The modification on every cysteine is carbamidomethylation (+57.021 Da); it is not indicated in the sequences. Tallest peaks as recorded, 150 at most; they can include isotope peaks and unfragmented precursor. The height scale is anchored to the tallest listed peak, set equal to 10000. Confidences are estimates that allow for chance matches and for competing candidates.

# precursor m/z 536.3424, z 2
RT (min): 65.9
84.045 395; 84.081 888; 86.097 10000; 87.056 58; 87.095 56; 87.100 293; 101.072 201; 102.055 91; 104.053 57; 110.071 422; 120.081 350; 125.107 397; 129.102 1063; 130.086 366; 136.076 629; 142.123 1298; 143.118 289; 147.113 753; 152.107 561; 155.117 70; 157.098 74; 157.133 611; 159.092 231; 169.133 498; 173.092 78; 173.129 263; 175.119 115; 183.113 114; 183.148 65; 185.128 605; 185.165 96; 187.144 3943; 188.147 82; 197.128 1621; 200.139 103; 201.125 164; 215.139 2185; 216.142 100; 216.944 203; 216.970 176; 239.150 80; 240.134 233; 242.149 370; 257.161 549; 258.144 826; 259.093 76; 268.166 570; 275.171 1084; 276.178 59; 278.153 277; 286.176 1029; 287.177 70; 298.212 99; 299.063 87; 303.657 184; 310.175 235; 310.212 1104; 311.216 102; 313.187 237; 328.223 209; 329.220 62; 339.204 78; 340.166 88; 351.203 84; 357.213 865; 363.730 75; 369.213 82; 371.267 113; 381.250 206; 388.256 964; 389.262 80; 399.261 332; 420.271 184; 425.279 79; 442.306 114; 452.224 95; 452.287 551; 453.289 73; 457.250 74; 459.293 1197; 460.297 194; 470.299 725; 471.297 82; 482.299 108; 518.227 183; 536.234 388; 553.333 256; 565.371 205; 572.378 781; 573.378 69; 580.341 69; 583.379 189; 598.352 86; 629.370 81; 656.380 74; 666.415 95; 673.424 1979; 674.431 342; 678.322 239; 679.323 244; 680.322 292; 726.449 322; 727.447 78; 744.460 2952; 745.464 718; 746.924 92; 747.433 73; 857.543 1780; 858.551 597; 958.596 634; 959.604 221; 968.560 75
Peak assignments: 86.097 [immonium L/I], 187.144 [a2], 744.460 [y7], 215.139 [b2], 673.424 [y6], 857.543 [y8], 197.128 [b2-H2O], 459.293 [y4], 310.212 [b3-H2O], 275.171 [y2], 129.102 [y1-H2O], 286.176 [int. TLA], 388.256 [y3], 84.081 [immonium K-NH3], 357.213 [int. ATLA], 258.144 [y2-NH3], 572.378 [y5], 147.113 [y1], 745.464 [y7 13C], 958.596 [y9], 157.133 [int. LA-CO], 185.128 [int. LA], 858.551 [y8 13C], 268.166 [int. TLA-H2O], 257.161 [y2-H2O], 84.045 [immonium Q-NH3], 242.149 [int. IQ], 130.086 [y1-NH3], 674.431 [y6 13C], 399.261 [b4], 726.449 [y7-H2O], 87.100 [immonium L/I 13C], 313.187 [int. AIQ], 959.604 [y9 13C], 328.223 [b3], 381.250 [b4-H2O], 101.072 [immonium Q], 460.297 [y4 13C], 420.271 [y8-H2O++], 371.267 [a4], 482.299 [b5-H2O], 311.216 [b3-H2O 13C], 216.142 [b2 13C], 298.212 [int. LAI], 666.415 [b7-H2O], 188.147 [a2 13C], 389.262 [y3 13C], 727.447 [y7-H2O 13C], 173.092 [int. AT], 363.730 [y7-H2O++], 287.177 [int. TLA 13C], 573.378 [y5 13C]
Peptide candidates:
1) LTLATLAIQK [near certain, 99%]
PTMs: none
Formula: C49H90N12O14
Calculated monoisotopic mass: 1070.6699 Da
Mass error: +0.3 ppm
Intensity explained: 78%
Bond coverage: 9 of 9
Order taken from the database: none

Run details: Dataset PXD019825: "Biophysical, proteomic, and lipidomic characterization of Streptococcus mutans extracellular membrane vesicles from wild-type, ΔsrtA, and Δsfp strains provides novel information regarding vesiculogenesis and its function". The biological material was derived from Streptococcus mutans serotype C. The peptides result from digestion with trypsin. MS used: Q Exactive HF.